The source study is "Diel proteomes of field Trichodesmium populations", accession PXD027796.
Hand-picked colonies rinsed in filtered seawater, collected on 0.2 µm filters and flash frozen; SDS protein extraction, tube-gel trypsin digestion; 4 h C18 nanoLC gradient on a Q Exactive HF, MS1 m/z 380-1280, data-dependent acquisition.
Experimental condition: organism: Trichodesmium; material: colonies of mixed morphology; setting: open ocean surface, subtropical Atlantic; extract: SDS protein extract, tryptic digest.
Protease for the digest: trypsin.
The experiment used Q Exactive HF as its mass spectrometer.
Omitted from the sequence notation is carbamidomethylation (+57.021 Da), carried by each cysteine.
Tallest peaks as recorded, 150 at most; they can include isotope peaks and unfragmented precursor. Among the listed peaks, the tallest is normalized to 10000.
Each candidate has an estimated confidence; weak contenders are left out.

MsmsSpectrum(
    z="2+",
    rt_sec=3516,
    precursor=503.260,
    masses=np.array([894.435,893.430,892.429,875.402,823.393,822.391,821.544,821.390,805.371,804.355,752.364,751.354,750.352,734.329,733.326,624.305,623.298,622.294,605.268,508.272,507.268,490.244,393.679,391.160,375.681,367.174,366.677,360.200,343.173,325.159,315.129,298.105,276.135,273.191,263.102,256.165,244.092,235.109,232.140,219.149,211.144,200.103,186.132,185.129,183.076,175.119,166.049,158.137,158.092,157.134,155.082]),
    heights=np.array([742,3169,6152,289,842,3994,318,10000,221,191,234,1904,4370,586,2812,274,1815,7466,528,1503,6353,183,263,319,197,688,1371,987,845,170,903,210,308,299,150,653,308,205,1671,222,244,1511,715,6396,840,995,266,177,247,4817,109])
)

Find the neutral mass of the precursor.
Taking the proton mass 1.00728 off the m/z and then multiplying by 2 gives 1004.505 Da.

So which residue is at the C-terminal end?
R = arginine.

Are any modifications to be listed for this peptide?
Nope.

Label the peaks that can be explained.
175.12 y1
232.14 y2
360.20 y3
507.27 y4
622.29 y5
750.35 y6
375.68 y6^2+
821.39 y7
892.43 y8
185.13 b2
256.17 b3
158.09 y1-17
343.17 y3-17
490.24 y4-17
605.27 y5-17
733.33 y6-17
366.68 y6-18^2+
875.40 y8-17
157.13 a2
200.10 AQ internal
235.11 DF-28 internal
244.09 QD internal
263.10 DF internal
276.14 FQ internal
315.13 AQD internal
391.16 QDF internal
158.14 a2 iso1
186.13 b2 iso1
508.27 y4 iso1
623.30 y5 iso1
624.31 y5 iso2
734.33 y6-17 iso1
751.35 y6 iso1
752.36 y6 iso2
822.39 y7 iso1
823.39 y7 iso2
893.43 y8 iso1
894.44 y8 iso2

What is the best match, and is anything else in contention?
IAAQDFQGR (0.99)

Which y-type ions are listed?
y1, y2, y3, y4, y5, y6, y7 and y8.

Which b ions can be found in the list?
b2 and b3.

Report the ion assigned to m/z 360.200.
Peak m/z 360.200 -> y3: the last 3 residues (QGR), charge 1+.

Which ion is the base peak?
Ion y7 is the peak at m/z 821.390: the last 7 residues (AQDFQGR), charge 1+.